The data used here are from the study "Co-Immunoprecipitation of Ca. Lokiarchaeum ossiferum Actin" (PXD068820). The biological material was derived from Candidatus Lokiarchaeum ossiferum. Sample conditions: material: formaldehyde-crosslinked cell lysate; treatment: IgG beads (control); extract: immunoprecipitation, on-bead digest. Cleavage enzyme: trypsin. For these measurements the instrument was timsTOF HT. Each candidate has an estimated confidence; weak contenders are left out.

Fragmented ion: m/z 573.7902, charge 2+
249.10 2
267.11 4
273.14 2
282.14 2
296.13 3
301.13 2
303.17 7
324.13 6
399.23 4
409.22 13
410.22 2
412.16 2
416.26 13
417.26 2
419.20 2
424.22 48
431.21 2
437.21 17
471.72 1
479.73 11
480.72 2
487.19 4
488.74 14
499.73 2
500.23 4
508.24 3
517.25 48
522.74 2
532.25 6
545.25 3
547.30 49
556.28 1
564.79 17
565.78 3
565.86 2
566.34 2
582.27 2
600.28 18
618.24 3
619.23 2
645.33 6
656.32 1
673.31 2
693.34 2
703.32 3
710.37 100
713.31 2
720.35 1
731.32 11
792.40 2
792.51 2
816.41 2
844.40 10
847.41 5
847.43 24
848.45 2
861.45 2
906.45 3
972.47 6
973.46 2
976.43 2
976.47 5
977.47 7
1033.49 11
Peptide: LGEHYMLQR
Certainty: near certain, 99%
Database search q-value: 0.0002
Measured neutral mass: 1145.566 Da
Residues whose order the peaks leave open: none
Ion assignments: 303.17: y2, 416.26: y3, 547.30: y4, 710.37: y5, 847.43: y6, 424.22: y6++, 976.47: y7, 488.74: y7++, 1033.49: y8, 517.25: y8++, 437.21: b4, 600.28: b5, 731.32: b6, 844.40: b7, 972.47: b8, 399.23: y3-NH3, 693.34: y5-NH3, 479.73: y7-H2O++, 508.24: y8-H2O++, 282.14: b3-H2O, 419.20: b4-H2O, 582.27: b5-H2O, 713.31: b6-H2O, 409.22: a4, 703.32: a6, 816.41: a7, 564.79: prec-H2O++, 267.11: internal EH, 273.14: internal HY-CO, 301.13: internal HY, 487.19: internal GEHY, 545.25: internal HYML